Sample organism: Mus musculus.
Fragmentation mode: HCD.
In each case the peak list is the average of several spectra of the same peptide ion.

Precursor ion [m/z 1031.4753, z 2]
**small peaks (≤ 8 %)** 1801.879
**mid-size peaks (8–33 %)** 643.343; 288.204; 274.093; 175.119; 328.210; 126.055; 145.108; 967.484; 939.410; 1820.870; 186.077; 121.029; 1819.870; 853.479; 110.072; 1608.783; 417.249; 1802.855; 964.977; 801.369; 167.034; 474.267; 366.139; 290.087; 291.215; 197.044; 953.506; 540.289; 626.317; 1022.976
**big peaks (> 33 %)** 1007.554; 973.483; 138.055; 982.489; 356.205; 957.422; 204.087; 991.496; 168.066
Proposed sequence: (itraq4)-PNPSC(cam)TSS(ph)PGPLPEEIR (prob. 0.80) / (itraq4)-PNPSC(cam)TS(ph)SPGPLPEEIR (prob. 0.15)
Protein's organism: Mus musculus
Peak assignments under the best match:
175.119  y1
288.204  y2
417.249  y3
643.343  y5
853.479  y7
1007.554  y9
356.205  b2
540.289  b4
801.369  b6
626.317  y5-NH3
1608.783  y15-H3PO4
957.422  b8-H3PO4
328.210  a2
982.489  p-H3PO4^2
145.108  whole tag